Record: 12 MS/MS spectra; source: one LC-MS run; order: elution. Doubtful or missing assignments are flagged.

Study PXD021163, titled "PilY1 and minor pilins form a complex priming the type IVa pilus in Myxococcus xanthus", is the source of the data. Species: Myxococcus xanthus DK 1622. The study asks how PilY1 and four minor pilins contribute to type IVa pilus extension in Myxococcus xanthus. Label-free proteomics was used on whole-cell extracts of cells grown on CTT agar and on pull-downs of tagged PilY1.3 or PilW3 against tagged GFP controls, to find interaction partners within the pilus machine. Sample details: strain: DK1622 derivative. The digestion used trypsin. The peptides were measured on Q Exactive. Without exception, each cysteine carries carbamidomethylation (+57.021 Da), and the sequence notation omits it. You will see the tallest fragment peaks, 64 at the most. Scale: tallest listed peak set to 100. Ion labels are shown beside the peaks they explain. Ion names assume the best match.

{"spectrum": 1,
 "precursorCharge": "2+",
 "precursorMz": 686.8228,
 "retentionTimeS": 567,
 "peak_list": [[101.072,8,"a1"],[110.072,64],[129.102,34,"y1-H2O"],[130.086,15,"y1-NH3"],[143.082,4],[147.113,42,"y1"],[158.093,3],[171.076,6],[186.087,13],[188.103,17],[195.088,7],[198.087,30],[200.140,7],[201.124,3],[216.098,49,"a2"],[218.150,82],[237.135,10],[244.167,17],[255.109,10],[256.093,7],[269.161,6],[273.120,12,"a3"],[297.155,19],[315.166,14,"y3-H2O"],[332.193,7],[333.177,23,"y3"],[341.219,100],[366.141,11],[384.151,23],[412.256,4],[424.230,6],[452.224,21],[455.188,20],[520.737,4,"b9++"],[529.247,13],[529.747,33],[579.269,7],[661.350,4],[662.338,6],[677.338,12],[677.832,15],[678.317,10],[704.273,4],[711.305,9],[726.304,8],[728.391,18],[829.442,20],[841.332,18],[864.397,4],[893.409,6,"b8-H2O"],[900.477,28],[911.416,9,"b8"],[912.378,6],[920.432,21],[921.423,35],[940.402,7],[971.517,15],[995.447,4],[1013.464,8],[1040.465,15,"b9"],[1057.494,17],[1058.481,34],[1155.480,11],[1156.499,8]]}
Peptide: QDGEREPVEGEK (confidence 90%)
Calculated mass: 1371.6266 Da; Bond coverage: 3 of 11; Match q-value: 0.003
Probably co-isolated: QGSQAATGASTAPPK/2 at m/z 686.35, with b2 = 186.087, y2 = 244.167, y3 = 341.219, y4 = 412.256, y8 = 728.391, y9 = 829.442, y10 = 900.477, y11 = 971.517

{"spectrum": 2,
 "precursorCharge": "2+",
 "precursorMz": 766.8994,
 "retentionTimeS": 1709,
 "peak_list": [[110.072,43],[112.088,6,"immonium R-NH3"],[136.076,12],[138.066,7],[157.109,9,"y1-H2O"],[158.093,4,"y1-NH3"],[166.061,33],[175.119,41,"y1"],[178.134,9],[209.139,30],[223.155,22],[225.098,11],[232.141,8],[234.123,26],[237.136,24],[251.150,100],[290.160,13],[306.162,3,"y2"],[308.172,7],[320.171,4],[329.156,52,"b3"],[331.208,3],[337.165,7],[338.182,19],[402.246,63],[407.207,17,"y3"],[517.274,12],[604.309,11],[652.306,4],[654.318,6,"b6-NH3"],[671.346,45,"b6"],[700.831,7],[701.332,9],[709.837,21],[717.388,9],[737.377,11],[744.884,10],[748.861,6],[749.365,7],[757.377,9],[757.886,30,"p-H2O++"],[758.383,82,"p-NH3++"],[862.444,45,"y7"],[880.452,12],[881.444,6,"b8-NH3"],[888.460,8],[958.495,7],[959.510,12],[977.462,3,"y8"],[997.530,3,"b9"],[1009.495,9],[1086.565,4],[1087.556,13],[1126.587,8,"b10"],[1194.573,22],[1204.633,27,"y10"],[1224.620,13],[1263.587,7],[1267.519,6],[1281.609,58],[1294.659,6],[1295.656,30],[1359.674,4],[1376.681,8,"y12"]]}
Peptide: RGDKVDQVVETMR (confidence 99%)
Calculated mass: 1531.7777 Da; Bond coverage: 8 of 12; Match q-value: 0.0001

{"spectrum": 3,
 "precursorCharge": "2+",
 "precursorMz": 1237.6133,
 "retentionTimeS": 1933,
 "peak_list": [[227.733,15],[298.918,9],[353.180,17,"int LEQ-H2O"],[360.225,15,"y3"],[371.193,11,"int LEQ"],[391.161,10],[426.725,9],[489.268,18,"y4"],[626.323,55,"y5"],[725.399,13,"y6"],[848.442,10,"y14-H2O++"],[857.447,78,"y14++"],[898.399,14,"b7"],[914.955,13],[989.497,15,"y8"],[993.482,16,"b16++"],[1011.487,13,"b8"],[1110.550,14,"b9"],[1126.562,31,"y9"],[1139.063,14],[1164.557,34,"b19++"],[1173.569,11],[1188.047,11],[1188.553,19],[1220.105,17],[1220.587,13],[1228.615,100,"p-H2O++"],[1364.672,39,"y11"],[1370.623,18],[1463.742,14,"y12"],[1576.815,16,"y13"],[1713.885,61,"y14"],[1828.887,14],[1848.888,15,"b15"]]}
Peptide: ELEQFNHLVTHHTYVHENVK (confidence 95%) / ELQEFNHLVTHHTYVHENVK (confidence 5%)
Calculated mass: 2473.2139 Da; Bond coverage: 11 of 19; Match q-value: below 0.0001

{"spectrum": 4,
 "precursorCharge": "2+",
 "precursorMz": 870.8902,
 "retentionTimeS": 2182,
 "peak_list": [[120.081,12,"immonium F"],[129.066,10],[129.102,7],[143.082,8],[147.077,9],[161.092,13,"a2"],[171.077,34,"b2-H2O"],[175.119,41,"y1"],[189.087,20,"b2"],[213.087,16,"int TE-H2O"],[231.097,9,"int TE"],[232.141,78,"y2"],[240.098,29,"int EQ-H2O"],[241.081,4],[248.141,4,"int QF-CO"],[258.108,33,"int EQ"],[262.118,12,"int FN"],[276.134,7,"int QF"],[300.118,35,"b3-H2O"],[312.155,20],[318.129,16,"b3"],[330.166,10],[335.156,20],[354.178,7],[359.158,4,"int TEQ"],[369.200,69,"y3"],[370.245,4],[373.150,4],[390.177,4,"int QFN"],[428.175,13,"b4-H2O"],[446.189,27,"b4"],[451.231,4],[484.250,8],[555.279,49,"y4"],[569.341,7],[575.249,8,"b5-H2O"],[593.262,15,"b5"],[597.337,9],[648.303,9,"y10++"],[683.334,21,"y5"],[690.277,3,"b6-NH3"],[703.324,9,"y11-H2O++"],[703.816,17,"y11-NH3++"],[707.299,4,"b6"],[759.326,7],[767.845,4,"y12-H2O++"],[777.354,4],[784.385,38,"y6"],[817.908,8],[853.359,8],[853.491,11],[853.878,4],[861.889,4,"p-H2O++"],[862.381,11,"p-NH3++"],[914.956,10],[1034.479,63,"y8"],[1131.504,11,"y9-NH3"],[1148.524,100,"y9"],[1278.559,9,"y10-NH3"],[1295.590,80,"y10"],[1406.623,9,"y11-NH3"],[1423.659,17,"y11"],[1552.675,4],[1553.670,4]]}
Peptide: STEQFNYSTQWHGR (confidence 99%)
Calculated mass: 1739.7652 Da; Bond coverage: 11 of 13; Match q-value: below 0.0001

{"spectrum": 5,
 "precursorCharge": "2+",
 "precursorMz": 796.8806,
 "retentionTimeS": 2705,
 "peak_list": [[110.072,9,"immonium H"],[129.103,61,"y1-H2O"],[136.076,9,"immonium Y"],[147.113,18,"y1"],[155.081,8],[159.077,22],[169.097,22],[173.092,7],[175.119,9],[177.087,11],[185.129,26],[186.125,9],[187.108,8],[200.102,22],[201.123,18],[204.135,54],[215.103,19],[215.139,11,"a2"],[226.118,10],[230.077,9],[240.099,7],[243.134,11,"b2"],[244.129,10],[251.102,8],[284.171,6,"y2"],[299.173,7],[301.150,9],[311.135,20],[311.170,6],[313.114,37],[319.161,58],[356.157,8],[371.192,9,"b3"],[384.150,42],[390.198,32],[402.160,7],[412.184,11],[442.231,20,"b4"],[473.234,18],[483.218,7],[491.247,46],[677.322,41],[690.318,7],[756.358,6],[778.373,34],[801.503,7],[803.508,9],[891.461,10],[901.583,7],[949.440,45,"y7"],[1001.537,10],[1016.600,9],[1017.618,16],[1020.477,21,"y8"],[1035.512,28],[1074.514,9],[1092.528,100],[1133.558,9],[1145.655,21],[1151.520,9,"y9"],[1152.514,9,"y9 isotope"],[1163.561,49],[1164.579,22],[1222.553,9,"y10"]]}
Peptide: LEQAMAPYFEEHK (confidence 90%)
Calculated mass: 1591.7341 Da; Bond coverage: 7 of 12; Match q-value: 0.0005

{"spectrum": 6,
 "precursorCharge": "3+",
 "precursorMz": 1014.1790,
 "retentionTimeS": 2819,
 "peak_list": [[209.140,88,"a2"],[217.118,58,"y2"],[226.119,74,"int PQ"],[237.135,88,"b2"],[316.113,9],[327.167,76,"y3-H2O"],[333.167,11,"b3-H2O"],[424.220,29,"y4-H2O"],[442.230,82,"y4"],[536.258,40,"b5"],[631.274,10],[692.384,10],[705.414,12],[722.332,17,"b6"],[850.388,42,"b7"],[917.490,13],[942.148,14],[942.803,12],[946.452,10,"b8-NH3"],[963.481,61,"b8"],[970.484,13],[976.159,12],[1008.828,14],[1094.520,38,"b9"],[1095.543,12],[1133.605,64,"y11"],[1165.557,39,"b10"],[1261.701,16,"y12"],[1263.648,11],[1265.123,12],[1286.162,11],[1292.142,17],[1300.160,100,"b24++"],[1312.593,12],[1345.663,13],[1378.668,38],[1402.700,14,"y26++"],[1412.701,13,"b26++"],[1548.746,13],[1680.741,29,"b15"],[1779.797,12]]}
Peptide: HVNGQWQIMAGQNTDVKPRPQAAAPQTP (confidence 90%)
Calculated mass: 3039.5097 Da; Bond coverage: 12 of 27; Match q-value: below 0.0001

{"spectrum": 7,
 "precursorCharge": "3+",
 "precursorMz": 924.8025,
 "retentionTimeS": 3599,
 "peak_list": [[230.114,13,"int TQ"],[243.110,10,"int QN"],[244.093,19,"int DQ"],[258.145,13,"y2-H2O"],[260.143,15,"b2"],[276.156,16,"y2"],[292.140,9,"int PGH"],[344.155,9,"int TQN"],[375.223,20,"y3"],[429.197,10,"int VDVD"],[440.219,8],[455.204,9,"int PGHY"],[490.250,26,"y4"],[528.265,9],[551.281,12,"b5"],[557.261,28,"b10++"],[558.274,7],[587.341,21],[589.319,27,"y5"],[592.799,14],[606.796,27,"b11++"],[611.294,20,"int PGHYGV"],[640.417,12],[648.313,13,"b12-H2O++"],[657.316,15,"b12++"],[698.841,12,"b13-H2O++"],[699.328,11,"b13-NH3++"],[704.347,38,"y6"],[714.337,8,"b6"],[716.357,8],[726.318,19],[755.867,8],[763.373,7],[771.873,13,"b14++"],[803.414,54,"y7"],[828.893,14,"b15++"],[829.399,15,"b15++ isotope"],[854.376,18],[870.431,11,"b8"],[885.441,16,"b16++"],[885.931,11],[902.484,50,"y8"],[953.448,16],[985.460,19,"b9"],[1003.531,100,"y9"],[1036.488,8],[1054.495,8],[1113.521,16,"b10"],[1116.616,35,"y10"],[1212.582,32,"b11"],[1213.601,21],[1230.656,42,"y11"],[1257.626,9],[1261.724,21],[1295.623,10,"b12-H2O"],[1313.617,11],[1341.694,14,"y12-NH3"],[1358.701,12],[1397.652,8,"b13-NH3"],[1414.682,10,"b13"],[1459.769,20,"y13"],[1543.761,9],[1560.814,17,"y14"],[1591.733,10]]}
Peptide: KMPGHYGVDQVTTQNLTVVDVDVEK (confidence 99%)
Calculated mass: 2771.3800 Da; Bond coverage: 19 of 24; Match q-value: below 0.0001

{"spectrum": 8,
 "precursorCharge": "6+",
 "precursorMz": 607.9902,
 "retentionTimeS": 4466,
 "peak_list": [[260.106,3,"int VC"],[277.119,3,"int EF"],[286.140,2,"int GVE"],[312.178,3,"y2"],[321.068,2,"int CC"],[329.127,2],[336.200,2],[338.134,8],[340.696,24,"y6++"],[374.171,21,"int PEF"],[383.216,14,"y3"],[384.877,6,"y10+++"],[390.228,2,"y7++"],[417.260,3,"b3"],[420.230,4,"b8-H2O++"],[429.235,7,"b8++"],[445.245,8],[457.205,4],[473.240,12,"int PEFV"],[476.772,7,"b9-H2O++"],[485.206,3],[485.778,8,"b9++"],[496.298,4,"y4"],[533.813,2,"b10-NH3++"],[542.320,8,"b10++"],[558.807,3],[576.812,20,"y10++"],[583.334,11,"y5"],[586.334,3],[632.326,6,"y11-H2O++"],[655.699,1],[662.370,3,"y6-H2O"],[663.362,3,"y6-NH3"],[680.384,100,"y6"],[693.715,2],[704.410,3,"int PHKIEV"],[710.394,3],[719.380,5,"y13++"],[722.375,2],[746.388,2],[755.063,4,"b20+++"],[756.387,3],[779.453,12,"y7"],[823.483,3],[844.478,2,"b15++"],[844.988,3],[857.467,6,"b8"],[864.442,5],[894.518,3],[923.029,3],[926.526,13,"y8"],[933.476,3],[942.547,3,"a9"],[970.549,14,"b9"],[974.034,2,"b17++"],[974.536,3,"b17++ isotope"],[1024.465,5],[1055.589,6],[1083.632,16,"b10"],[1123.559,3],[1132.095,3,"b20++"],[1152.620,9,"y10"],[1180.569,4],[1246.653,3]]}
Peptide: FLRPGQGTLIPHKIEVCCVGVEPEFVPSIAHR (confidence 99%)
Calculated mass: 3641.8963 Da; Bond coverage: 16 of 31; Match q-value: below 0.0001

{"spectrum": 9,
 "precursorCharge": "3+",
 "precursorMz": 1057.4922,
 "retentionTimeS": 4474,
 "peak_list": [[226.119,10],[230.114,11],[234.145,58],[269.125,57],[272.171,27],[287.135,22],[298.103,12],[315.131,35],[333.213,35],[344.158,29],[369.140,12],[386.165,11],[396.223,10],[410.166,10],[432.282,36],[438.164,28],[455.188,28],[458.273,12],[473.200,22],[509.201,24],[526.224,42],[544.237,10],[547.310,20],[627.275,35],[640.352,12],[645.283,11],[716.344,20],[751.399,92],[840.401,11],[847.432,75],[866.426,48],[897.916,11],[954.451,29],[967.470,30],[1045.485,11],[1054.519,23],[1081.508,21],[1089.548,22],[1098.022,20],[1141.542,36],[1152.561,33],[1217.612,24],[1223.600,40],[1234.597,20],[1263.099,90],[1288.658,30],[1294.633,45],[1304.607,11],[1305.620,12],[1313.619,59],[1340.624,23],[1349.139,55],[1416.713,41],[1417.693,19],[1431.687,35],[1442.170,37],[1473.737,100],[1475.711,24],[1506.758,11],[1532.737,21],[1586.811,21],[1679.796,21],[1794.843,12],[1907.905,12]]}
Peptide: unknown
Several fragments fit a peptide of similar m/z: MLGPQLGGAAQELPEYSVPR/2 at m/z 1057.04, with y2 = 272.171, y4 = 458.273, b6 = 640.352, y7 = 847.432, y10 = 1217.612, y11 = 1288.658, y13 = 1416.713, y14 = 1473.737, y15 = 1586.811

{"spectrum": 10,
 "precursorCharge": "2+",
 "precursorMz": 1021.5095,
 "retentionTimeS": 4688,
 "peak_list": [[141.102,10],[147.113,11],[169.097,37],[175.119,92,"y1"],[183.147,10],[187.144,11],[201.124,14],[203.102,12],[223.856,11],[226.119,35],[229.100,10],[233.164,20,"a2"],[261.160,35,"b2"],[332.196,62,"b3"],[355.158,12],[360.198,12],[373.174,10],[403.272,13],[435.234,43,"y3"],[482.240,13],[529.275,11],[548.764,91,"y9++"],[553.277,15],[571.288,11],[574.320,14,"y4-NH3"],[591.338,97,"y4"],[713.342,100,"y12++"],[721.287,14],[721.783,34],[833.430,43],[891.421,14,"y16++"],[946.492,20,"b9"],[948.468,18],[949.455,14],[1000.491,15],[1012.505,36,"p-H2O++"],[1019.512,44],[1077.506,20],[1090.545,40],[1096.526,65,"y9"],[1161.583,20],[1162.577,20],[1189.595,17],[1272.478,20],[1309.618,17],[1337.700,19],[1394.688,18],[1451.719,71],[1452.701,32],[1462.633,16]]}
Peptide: IFAVADTLDAMTSDRPYR (confidence 90%)
Calculated mass: 2040.9939 Da; Bond coverage: 7 of 17; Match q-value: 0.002

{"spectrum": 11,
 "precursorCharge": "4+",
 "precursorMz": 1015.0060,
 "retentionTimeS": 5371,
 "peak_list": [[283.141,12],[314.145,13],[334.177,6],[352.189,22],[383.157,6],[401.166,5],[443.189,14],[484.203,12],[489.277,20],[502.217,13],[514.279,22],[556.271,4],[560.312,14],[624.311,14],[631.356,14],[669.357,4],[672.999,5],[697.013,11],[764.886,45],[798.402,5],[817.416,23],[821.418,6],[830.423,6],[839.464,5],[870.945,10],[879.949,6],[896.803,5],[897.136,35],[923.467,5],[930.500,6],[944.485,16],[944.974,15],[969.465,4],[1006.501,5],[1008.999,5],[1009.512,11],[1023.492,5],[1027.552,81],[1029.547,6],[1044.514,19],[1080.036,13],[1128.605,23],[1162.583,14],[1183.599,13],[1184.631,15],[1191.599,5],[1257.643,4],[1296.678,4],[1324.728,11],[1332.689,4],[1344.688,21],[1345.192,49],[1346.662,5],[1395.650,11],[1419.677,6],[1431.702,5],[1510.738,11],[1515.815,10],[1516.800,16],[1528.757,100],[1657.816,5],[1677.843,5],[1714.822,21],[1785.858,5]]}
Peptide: unidentified

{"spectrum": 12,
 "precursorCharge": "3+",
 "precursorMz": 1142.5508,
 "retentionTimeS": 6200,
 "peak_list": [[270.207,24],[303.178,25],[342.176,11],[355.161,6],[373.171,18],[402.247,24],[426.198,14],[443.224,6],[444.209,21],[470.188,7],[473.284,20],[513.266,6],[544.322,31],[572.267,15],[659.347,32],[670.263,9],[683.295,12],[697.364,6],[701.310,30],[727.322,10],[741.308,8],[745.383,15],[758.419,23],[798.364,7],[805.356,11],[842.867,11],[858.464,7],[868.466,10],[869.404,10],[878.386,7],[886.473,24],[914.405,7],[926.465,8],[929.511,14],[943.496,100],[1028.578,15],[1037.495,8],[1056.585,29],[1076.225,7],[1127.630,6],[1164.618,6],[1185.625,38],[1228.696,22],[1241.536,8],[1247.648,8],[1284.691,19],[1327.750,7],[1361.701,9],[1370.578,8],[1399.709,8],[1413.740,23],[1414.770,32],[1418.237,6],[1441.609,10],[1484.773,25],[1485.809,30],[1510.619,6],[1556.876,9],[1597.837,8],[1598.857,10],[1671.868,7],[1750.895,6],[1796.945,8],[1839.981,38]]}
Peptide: none found